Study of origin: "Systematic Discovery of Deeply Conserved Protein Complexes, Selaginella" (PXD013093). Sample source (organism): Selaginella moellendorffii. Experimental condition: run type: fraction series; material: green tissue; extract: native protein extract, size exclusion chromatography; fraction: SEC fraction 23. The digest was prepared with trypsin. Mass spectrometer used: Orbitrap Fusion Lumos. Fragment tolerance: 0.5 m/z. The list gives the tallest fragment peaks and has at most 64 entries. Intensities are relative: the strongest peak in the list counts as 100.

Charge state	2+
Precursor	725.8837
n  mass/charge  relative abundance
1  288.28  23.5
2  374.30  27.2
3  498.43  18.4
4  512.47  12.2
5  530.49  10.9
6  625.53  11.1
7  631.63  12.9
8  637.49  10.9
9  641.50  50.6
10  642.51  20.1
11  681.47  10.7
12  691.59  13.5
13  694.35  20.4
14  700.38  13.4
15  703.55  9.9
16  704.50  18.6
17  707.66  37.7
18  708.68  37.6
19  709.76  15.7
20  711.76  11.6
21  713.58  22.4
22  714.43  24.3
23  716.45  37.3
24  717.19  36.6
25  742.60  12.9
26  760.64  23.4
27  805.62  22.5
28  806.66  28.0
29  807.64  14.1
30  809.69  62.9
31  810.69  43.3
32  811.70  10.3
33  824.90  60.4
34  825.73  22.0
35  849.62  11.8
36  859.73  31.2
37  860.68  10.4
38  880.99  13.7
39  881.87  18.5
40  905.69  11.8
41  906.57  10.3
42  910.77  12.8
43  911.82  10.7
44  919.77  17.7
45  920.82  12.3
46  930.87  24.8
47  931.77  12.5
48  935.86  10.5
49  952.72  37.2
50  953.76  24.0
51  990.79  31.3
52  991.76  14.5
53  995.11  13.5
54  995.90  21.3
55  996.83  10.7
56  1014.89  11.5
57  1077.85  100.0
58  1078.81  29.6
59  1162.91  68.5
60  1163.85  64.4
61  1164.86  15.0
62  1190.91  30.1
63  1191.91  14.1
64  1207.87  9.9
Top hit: M[+15.9949]LISMVETELLR
Estimated confidence: almost certain
Also possible: nothing close
Modifications: oxidation on M1 | Chemical formula: C62H111N15O20S2 | Calculated mass: 1449.7571 Da | Matched intensity: 29% | Bond coverage: 8 of 11 | Protein match: Pyrophosphate--fructose 6-phosphate 1-phosphotransferase subunit beta (PFP-BETA, D8SNS2) | Protein positions: 402-413 | Taxon: Selaginella moellendorffii
Peak assignments: {"288.28": "y2", "374.30": "b3", "512.47": "y4-H2O", "530.49": "y4", "631.63": "y5", "691.59": "b6", "716.45": "precursor-H2O++", "742.60": "y6-H2O", "760.64": "y6", "859.73": "y7", "860.68": "y7 M+1", "990.79": "y8", "991.76": "y8 M+1", "1077.85": "y9", "1078.81": "y9 M+1", "1190.91": "y10", "1191.91": "y10 M+1"}